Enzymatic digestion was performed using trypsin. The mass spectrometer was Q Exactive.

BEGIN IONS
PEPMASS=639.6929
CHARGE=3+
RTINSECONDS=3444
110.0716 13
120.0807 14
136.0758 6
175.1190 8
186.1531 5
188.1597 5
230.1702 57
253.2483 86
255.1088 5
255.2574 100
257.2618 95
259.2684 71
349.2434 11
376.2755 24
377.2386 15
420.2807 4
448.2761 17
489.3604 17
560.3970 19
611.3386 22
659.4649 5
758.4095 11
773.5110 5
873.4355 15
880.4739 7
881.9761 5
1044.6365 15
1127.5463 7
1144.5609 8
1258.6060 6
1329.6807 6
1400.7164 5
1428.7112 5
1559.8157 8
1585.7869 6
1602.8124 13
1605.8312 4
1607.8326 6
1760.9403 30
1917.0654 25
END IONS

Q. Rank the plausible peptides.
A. (tmt)-FAYFDRDNVALK(tmt)
Conf.: 99%

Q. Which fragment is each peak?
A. 230.17 = tag ion | 1917.07 = precursor | 376.28 = y_1 | 611.34 = b_3 | 560.40 = y_3 | 489.36 = y_2 | 448.28 = b_2 | 377.24 = b_1 | 1044.64 = y_7 | 873.44 = b_5 | 120.08 = F immonium | 758.41 = b_4 | 349.24 = a_1 | 1144.56 = b_7 | 1127.55 = b_7-NH3 | 136.08 = Y immonium | 1258.61 = b_8 | 773.51 = y_5 | 1428.71 = b_10 | 659.46 = y_4 | 1400.72 = a_10 | 420.28 = a_2

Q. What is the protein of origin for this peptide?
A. Ferritin-1, chloroplastic (P19975, Pisum sativum), residues 109 to 120; number of other genes with the same peptide: 1.